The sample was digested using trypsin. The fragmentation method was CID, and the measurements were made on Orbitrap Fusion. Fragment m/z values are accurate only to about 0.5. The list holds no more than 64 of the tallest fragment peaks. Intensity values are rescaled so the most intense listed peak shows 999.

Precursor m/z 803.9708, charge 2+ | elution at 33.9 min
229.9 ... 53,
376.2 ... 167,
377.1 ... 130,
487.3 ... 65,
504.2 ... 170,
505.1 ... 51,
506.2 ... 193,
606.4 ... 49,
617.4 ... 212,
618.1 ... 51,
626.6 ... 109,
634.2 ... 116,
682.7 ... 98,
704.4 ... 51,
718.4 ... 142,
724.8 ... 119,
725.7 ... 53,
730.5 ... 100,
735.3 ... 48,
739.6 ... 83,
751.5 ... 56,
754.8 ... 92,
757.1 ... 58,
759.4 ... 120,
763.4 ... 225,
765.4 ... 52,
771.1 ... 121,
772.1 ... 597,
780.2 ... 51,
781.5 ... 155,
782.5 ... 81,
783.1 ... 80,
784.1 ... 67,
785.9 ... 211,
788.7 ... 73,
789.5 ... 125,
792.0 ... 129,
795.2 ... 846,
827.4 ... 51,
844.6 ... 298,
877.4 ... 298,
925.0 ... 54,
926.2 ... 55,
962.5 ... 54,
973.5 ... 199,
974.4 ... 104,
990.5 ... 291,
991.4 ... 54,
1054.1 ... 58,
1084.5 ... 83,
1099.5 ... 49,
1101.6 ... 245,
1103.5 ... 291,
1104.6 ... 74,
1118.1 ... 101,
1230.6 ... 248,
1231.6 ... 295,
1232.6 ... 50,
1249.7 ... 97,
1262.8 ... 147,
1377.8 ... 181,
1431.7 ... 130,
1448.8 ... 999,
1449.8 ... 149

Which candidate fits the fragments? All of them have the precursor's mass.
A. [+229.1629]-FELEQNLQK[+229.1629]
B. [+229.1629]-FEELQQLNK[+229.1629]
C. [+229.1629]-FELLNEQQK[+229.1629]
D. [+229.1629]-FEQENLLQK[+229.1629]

Select D ([+229.1629]-FEQENLLQK[+229.1629]).

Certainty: confident, 99%
Peak labels: y1+ (376.2), b1+ (377.1), y2+ (504.2), y2+ iso1 (505.1), b2+ (506.2), a3+ (606.4), y3+ (617.4), b3+ (634.2), y4+ (730.5), a4+ (735.3), b4+ (763.4), parent-H2O++ (795.2), y5-NH3+ (827.4), y5+ (844.6), b5+ (877.4), a6+ (962.5), y6+ (973.5), y6+ iso1 (974.4), b6+ (990.5), b6+ iso1 (991.4), y7-NH3+ (1084.5), y7+ (1101.6), b7+ (1103.5), b7+ iso1 (1104.6), y8+ (1230.6), b8+ (1231.6), b8+ iso1 (1232.6)